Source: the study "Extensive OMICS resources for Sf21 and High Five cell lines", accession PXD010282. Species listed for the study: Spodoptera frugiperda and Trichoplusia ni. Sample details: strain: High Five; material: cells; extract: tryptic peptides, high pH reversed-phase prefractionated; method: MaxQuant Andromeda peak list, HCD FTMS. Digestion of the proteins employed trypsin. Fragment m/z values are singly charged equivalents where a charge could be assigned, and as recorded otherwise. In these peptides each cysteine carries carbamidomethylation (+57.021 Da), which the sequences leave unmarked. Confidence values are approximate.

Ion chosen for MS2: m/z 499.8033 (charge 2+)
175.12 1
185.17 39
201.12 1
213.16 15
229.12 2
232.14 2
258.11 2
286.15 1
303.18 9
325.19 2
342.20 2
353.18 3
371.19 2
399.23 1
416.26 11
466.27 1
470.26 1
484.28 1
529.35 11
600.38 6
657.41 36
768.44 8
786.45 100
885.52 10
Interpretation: LVEGALIAGR
Match confidence: high, 99%
Chemical formula: C44H79N13O13 | Monoisotopic mass: 997.5920 Da | Mass error: +0.0 ppm | Share of listed intensity explained: 97% | Cleavages seen: 9 of 9 | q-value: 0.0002 | Protein: NADH dehydrogenase [ubiquinone] flavoprotein 1, mitochondrial (LOC113501038, A0A7E5WCD1) | Organism: Trichoplusia ni | Measured neutral mass: 997.592 Da | Order not shown by the fragments: none
Annotated peaks:
  175.12 y1
  185.17 a2
  201.12 VE-CO internal
  213.16 b2
  229.12 VE internal
  232.14 y2
  258.11 EGA internal
  286.15 y3-NH3
  303.18 y3
  342.20 b3
  371.19 EGAL internal
  416.26 y4
  470.26 b5
  529.35 y5
  600.38 y6
  657.41 y7
  768.44 y8-H2O
  786.45 y8
  885.52 y9